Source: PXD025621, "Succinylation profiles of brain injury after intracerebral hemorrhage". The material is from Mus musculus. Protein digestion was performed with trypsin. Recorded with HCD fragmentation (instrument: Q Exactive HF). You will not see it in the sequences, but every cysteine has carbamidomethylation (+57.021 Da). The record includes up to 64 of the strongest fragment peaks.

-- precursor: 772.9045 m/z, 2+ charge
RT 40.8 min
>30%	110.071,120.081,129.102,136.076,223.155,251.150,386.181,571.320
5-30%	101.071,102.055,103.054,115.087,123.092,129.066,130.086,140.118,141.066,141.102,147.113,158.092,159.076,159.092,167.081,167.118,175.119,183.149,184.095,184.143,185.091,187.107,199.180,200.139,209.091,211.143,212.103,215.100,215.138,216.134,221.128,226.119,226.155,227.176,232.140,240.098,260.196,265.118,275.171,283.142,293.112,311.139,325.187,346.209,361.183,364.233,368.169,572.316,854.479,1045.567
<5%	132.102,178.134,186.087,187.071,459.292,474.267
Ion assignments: Imm-F (120.08); y1-H2O (129.10); Imm-Y (136.08); y1 (147.11); a2 (187.11); y1-NH3 (130.09); y8 (854.48); b2 (215.10); y2 (260.20)
Assignment: DVFTK[Succinyl]GYGFGLIK (confidence 90%)
Elemental formula: C74H109N15O21 | Monoisotopic mass: 1543.7922 Da | Share of listed intensity explained: 31% | Backbone bonds with an ion: 4 of 12 | Protein match: Non-selective voltage-gated ion channel VDAC1 (Vdac1, Q60932) | Protein positions: 29-41 | Observed mass: 1543.794 Da | Residues the ladder does not order: D1-V2, F3-K5, G6-L11